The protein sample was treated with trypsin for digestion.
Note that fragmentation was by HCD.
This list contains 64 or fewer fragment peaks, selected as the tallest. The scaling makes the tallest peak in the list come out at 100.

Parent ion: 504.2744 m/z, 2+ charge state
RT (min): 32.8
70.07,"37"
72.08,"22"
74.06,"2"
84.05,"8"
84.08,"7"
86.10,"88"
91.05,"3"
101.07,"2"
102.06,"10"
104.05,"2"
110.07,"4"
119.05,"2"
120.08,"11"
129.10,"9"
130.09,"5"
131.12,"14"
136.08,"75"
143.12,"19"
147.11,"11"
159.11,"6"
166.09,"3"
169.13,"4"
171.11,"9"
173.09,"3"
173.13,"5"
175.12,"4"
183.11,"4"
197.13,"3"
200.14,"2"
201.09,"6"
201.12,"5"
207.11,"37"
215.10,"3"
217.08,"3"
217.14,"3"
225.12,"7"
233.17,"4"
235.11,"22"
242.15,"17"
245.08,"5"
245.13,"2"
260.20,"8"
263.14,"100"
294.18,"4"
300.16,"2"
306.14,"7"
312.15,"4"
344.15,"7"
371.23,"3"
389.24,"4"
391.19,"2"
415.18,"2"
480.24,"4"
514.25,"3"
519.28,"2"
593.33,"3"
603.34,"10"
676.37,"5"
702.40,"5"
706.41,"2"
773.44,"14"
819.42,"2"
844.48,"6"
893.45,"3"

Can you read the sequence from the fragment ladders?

In neutral form, the 2+ precursor at m/z 504.2744 has a mass of 1006.534 Da.

Reading from the C-terminal end, the y series starts at water plus a proton (19.018):
y1 147.11: +128.09 = K
y2 260.20: +113.09 = L/I
y3 389.24: +129.04 = E
y5 603.34: +214.10 = maybe D + V; order not shown
y6 702.40: +99.06 = V
y7 773.44: +71.04 = A
y8 844.48: +71.04 = A
The gap from the last y ion to the whole peptide (MH+) is 163.06, which corresponds to Y

b ions in order from the N-terminus, measured from a proton (1.007):
b2 235.11: +234.10 = maybe A + Y, or F + S, or H + P; order not shown
b3 306.14: +71.03 = A

That gives YAAV{214.10}ELK; these steps do not settle the rest. Read L as L or I.

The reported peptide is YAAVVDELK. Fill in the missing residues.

Gap 214.10 -> VD (214.095)
Its calculated mass is 1006.534 Da, and the precursor gives 1006.534.

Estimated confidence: confident, 99%
Annotation: 72.08 [imm(V)] | 84.05 [imm(E-18)] | 84.08 [imm(K-17)] | 86.10 [imm(L/I)] | 102.06 [imm(E)] | 129.10 [y1-18] | 130.09 [y1-17] | 136.08 [imm(Y)] | 143.12 [internal AV-28] | 147.11 [y1] | 171.11 [internal AV] | 207.11 [a2] | 215.10 [internal VD] | 217.08 [internal DE-28] | 235.11 [b2] | 242.15 [internal AAV] | 245.08 [internal DE] | 260.20 [y2] | 306.14 [b3] | 344.15 [internal VDE] | 371.23 [y3-18] | 389.24 [y3] | 603.34 [y5] | 702.40 [y6] | 773.44 [y7] | 844.48 [y8]